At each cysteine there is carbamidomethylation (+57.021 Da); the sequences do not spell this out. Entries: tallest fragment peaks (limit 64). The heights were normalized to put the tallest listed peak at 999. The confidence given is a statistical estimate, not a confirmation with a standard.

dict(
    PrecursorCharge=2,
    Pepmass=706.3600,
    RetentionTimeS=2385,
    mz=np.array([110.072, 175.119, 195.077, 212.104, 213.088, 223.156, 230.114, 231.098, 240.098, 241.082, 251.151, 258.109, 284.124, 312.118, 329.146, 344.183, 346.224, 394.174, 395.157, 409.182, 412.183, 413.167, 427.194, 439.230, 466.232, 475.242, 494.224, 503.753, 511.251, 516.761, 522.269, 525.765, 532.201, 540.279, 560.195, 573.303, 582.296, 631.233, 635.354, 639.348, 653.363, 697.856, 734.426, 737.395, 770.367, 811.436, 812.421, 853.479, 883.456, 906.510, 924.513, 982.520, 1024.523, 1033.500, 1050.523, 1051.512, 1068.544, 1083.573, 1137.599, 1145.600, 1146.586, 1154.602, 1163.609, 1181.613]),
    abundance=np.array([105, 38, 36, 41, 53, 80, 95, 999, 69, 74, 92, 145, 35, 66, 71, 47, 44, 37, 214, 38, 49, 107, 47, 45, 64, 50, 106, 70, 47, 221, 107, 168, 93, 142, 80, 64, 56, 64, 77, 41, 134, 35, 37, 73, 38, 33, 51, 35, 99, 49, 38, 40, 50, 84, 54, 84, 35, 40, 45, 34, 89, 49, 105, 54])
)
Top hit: QEATVLTSHTLPD, probability 0.99
Mods: none | Chemical formula: C60H98N16O23 | Bonds covered: 8 of 12 | Protein: Diphthine methyltransferase (DPH7, Q9BTV6) | Residues: 320-332 | Taxon: Homo sapiens | Observed mass: 1410.705 Da | Stretches of unproven order: Q1-E2, T7-S8, H9-T10, P12-D13
Marked peaks: 110.072 Imm-H, 213.088 y2-H2O, 230.114 a2, 231.098 y2, 240.098 b2-H2O, 241.082 b2-NH3, 258.109 b2, 312.118 b3-NH3, 329.146 b3, 344.183 y3, 412.183 b4-H2O, 413.167 b4-NH3, 427.194 internal TSHT, 439.230 internal LTSH, 475.242 b9-H2O++, 511.251 b5-H2O, 525.765 b10-H2O++, 582.296 y5, 697.856 precursor-NH3++, 770.367 y7, 812.421 b8-H2O, 883.456 y8, 982.520 y9, 1050.523 b10-H2O, 1051.512 b10-NH3, 1068.544 b10, 1083.573 y10, 1154.602 y11, 1163.609 b11-H2O, 1181.613 b11

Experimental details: Taxonomy: Homo sapiens. The technique used to fragment the peptides was HCD.